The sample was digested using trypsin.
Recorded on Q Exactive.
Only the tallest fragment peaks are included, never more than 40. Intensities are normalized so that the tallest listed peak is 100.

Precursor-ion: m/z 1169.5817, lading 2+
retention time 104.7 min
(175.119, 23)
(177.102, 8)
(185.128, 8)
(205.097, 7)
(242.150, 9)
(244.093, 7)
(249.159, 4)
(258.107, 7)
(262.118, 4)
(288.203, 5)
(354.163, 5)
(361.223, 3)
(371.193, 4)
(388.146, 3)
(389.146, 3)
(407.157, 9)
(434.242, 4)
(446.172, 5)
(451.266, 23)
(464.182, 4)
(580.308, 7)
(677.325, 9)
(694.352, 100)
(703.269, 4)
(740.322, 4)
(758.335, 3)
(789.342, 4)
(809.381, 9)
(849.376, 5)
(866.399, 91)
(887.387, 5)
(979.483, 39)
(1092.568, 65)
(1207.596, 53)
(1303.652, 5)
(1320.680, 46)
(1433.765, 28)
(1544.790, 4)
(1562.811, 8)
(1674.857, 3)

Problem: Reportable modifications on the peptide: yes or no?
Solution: None.

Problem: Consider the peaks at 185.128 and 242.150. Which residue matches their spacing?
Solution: It works out to 57.022, which fits glycine (G) (residue mass 57.021).

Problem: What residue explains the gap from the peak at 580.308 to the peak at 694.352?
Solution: Spacing 114.044 -> asparagine (N), residue mass 114.043.

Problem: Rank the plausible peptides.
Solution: ALGFGSDQEIIDLIGDNEYIR (0.99)

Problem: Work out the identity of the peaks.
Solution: 175.12 y1, 177.10 int(GF-CO), 185.13 b2, 205.10 int(GF), 242.15 b3, 244.09 int(DQ), 258.11 int(QE), 262.12 int(GFG), 288.20 y2, 371.19 int(QEI), 388.15 int(GSDQ), 389.15 int(NEY-H2O), 407.16 int(NEY), 434.24 y3-NH3, 451.27 y3, 580.31 y4, 677.33 y5-NH3, 694.35 y5, 809.38 y6, 849.38 y7-NH3, 866.40 y7, 887.39 b9-H2O, 979.48 y8, 1092.57 y9, 1207.60 y10, 1303.65 y11-NH3, 1320.68 y11, 1433.77 y12, 1544.79 y13-H2O, 1562.81 y13

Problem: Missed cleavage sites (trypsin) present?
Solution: It has none.

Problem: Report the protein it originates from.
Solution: DNA-directed RNA polymerase subunit beta (rpoB, A0A0B6AKT8), residues 198 to 218.

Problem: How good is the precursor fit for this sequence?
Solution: theoretical_mz=1169.5817; error=0.0 ppm.